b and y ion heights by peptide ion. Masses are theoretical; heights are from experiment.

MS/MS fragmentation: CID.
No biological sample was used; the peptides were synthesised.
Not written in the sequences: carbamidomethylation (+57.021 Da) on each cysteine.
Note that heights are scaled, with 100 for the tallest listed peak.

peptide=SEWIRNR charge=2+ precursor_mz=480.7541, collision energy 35
BEGIN PEAKS
{175.119, 8} = y1
{217.082, 10} = b2
{279.677, 2} = y4^2
{289.162, 9} = y2
{372.717, 100} = y5^2
{393.698, 1} = b6^2
{403.161, 13} = b3
{437.238, 3} = y6^2
{445.263, 4} = y3
{516.245, 3} = b4
{558.347, 3} = y4
{672.346, 7} = b5
{744.426, 3} = y5
{786.389, 12} = b6
END PEAKS

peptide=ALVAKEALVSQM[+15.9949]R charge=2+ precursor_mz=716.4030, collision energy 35
BEGIN PEAKS
{284.197, 16} = b3
{322.154, 4} = y2
{355.234, 18} = b4
{398.750, 1} = b8^2
{410.721, 2} = y7^2
{450.213, 15} = y3
{475.242, 1} = y8^2
{483.329, 10} = b5
{537.245, 95} = y4
{539.290, 18} = y9^2
{555.830, 1} = b11^2
{574.808, 31} = y10^2
{612.372, 46} = b6
{624.342, 33} = y11^2
{636.313, 59} = y5
{680.884, 6} = y12^2
{683.409, 31} = b7
{749.397, 45} = y6
{796.493, 43} = b8
{820.435, 60} = y7
{895.561, 65} = b9
{949.477, 100} = y8
{982.593, 14} = b10
{1077.572, 30} = y9
{1110.652, 9} = b11
{1148.609, 18} = y10
{1247.678, 2} = y11
{1257.687, 4} = b12
END PEAKS

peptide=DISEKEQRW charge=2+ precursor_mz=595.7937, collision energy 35
BEGIN PEAKS
{205.097, 1} = y1
{229.118, 7} = b2
{287.148, 1} = b5^2
{316.150, 3} = b3
{361.198, 7} = y2
{373.701, 13} = y5^2
{438.222, 4} = y6^2
{445.193, 6} = b4
{481.738, 100} = y7^2
{489.257, 39} = y3
{493.749, 38} = b8^2
{538.280, 85} = y8^2
{573.288, 5} = b5
{618.299, 39} = y4
{702.330, 15} = b6
{746.394, 27} = y5
{830.389, 2} = b7
{875.437, 9} = y6
{962.469, 23} = y7
{986.490, 1} = b8
END PEAKS

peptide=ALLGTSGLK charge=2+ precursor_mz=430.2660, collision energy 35
BEGIN PEAKS
{147.113, 1} = y1
{185.128, 37} = b2
{253.153, 9} = y5^2
{260.197, 1} = y2
{298.213, 15} = b3
{317.218, 2} = y3
{338.205, 28} = y7^2
{355.234, 2} = b4
{394.747, 6} = y8^2
{404.250, 3} = y4
{456.282, 1} = b5
{505.298, 4} = y5
{543.314, 1} = b6
{562.320, 49} = y6
{600.335, 1} = b7
{675.404, 100} = y7
{713.419, 3} = b8
{788.488, 1} = y8
END PEAKS

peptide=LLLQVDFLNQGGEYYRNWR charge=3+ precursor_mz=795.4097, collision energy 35
BEGIN PEAKS
{227.175, 8} = b2
{316.175, 1} = y4^2
{340.259, 11} = b3
{361.198, 1} = y2
{397.706, 1} = y5^2
{468.318, 17} = b4
{475.241, 1} = y3
{479.238, 3} = y6^2
{543.759, 3} = y7^2
{567.386, 35} = b5
{572.270, 3} = y8^2
{600.781, 25} = y9^2
{631.342, 1} = y4
{664.810, 21} = y10^2
{682.413, 29} = b6
{721.832, 100} = y11^2
{778.374, 61} = y12^2
{829.482, 8} = b7
{942.566, 11} = b8
{955.494, 1} = b16^2
{957.469, 2} = y6
{1056.609, 4} = b9
{1086.512, 1} = y7
{1105.555, 1} = b18^2
{1143.533, 1} = y8
{1184.667, 4} = b10
{1241.689, 1} = b11
{1427.753, 1} = b13
END PEAKS

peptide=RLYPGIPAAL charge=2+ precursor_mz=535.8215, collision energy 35
BEGIN PEAKS
{203.139, 2} = y2
{270.192, 1} = b2
{274.176, 1} = y3
{294.169, 1} = b5^2
{350.711, 1} = b6^2
{371.229, 84} = y4
{399.237, 1} = b7^2
{433.256, 12} = b3
{434.756, 9} = b8^2
{470.274, 56} = b9^2
{484.313, 1} = y5
{530.309, 1} = b4
{541.334, 1} = y6
{587.330, 1} = b5
{638.387, 12} = y7
{700.414, 100} = b6
{797.467, 1} = b7
{801.451, 1} = y8
{868.504, 6} = b8
{914.535, 1} = y9
{939.541, 5} = b9
END PEAKS

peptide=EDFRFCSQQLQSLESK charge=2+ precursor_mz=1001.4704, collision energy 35
BEGIN PEAKS
{363.187, 1} = y3
{392.145, 1} = b3
{466.756, 1} = y8^2
{476.271, 1} = y4
{535.722, 1} = b8^2
{548.246, 1} = b4
{563.304, 4} = y5
{574.301, 1} = y10^2
{599.751, 1} = b9^2
{654.317, 1} = y11^2
{656.293, 1} = b10^2
{691.362, 3} = y6
{695.315, 1} = b5
{720.322, 1} = b11^2
{727.851, 1} = y12^2
{763.838, 1} = b12^2
{804.446, 2} = y7
{805.901, 2} = y13^2
{820.380, 1} = b13^2
{855.345, 2} = b6
{879.436, 100} = y14^2
{884.902, 1} = b14^2
{928.418, 1} = b15^2
{932.505, 2} = y8
{936.949, 6} = y15^2
{942.377, 1} = b7
{1060.563, 1} = y9
{1070.436, 2} = b8
{1147.595, 2} = y10
{1198.495, 4} = b9
{1307.626, 1} = y11
{1311.579, 5} = b10
{1439.637, 6} = b11
{1454.694, 1} = y12
{1526.669, 2} = b12
{1610.796, 1} = y13
{1639.753, 3} = b13
{1768.796, 4} = b14
{1855.828, 1} = b15
{1872.891, 1} = y15
END PEAKS

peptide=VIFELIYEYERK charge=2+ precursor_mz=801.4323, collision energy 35
BEGIN PEAKS
{303.214, 11} = y2
{360.228, 4} = b3
{432.257, 5} = y3
{444.217, 3} = y6^2
{489.271, 18} = b4
{500.759, 1} = y7^2
{557.301, 12} = y8^2
{595.320, 25} = y4
{602.355, 28} = b5
{621.822, 6} = y9^2
{695.356, 81} = y10^2
{715.439, 13} = b6
{724.362, 32} = y5
{728.380, 1} = b11^2
{751.898, 12} = y11^2
{878.502, 5} = b7
{887.426, 100} = y6
{1000.510, 60} = y7
{1007.545, 6} = b8
{1113.594, 29} = y8
{1170.608, 3} = b9
{1242.636, 11} = y9
{1299.651, 3} = b10
{1389.705, 20} = y10
{1455.752, 6} = b11
{1502.789, 1} = y11
END PEAKS

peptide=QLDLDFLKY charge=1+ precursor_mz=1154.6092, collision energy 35
BEGIN PEAKS
{357.177, 5} = b3
{423.260, 9} = y3
{470.261, 8} = b4
{570.329, 63} = y4
{585.288, 12} = b5
{685.356, 22} = y5
{732.356, 66} = b6
{798.440, 89} = y6
{845.440, 100} = b7
{913.467, 29} = y7
{973.535, 41} = b8
{1026.551, 2} = y8
END PEAKS